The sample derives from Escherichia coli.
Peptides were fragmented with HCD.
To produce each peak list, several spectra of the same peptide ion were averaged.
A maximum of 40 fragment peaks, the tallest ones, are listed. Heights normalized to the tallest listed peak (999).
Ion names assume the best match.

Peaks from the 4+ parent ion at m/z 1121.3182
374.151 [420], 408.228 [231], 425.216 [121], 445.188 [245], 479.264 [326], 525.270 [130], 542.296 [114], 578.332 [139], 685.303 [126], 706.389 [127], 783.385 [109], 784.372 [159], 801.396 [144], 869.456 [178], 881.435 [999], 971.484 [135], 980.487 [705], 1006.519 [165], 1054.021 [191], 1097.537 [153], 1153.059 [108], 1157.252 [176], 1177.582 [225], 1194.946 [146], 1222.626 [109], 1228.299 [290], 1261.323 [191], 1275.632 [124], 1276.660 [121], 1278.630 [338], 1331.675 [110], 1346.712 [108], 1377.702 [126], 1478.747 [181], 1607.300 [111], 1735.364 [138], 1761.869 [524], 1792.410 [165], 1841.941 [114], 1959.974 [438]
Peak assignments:
881.435 y17++
980.487 y19++
1761.869 y17+
1959.974 y19+
374.151 b3+
1278.630 y12+
479.264 y5+
445.188 b4+
408.228 y4+
1177.582 y11+
1054.021 y20++
1478.747 y14+
869.456 y8+
1157.252 y33+++
1006.519 y9+
784.372 b8-NH3+
1097.537 y21++
1194.946 y34+++
801.396 b8+
578.332 y6+
1735.364 y33++
706.389 y7+
685.303 b7-NH3+
1377.702 y13+
1331.675 y25++
783.385 b8-H2O+
1346.712 y39+++
1153.059 y22-NH3++
ID: MQNAGSLVVLGSINADHILNLQSFPTPGETVTGNHYQVAFGGK (prob. 99%)
Modified residues: none | Monoisotopic mass: 4481.2438 Da | Backbone bonds with an ion: 20 of 42 | From protein: Ribokinase (rbsK, P0A9J6)